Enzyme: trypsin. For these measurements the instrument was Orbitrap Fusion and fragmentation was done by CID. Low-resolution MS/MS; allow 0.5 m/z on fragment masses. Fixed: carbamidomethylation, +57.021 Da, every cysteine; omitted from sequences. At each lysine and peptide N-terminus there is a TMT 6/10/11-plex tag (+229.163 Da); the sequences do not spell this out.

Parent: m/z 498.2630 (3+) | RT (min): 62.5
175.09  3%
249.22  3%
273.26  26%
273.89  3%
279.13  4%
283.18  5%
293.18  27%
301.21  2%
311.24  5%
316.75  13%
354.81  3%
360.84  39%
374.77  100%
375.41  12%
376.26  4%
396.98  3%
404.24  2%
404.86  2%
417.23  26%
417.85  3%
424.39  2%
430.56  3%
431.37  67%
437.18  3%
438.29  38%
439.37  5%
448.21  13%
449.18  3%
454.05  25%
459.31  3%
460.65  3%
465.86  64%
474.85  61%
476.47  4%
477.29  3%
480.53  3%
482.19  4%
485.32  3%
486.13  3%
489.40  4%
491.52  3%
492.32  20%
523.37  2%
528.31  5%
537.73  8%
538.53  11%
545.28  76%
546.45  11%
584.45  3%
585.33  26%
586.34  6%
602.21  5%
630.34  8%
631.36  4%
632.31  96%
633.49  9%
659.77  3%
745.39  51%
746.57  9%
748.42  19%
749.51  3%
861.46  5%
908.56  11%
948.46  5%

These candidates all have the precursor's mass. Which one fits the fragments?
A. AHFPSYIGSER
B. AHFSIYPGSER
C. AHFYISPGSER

Option C: AHFYISPGSER.

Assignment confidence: 99%
Annotation: y(1) +R at 175.09, y(4) +GSE at 448.21, y(5) +P at 545.28, y(6) +S at 632.31, y(6)^2 at 316.75, y(7) +I at 745.39, y(8) +Y at 908.56, b(1) +A at 301.21, b(2) +H at 438.29, b(3) +F at 585.33, b(3)^2 at 293.18, b(4) +Y at 748.42, b(4)^2 at 374.77, b(5) +I at 861.46, b(5)^2 at 431.37, b(6) +S at 948.46, b(6)^2 at 474.85, b(7)^2 +P at 523.37, b(6)-H2O^2 at 465.86, a(1) or y(5)^2 at 273.26, parent-H2O^3 at 492.32, b(2) isotope at 439.37, y(4) isotope at 449.18, y(5) isotope at 546.45, y(6) isotope at 633.49, y(7) isotope at 746.57, b(4) isotope at 749.51